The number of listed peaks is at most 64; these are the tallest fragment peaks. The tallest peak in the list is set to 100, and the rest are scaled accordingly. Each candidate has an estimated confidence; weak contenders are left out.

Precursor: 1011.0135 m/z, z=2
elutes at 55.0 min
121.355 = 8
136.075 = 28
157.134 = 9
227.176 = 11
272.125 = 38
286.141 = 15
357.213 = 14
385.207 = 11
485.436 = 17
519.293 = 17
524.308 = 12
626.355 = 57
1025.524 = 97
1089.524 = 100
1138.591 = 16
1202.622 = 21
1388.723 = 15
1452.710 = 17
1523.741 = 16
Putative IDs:
1. VGDLLASYIPEDEALM(ox)LR (confidence 0.90)
Modified residues: oxidation on M16 | Formula: C89H145N21O30S | Calculated monoisotopic mass: 2020.0187 Da | Mass error: -3.1 ppm | Protein: Sodium channel modifier 1 (SCNM1, Q9BWG6) | Species: Homo sapiens
Peak labels: 136.075 is imm. Y | 227.176 is internal LL | 272.125 is b3 | 286.141 is internal GDL | 357.213 is a4 | 385.207 is b4 | 1025.524 is y9-CH4SO | 1089.524 is y9 | 1202.622 is y10 | 1452.710 is y12 | 1523.741 is y13

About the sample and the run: Sampled organism(s): Homo sapiens. Sample details: extract: immunoprecipitation of PFN1. The digestion used trypsin. The spectra come from Q Exactive, and fragmentation was by HCD.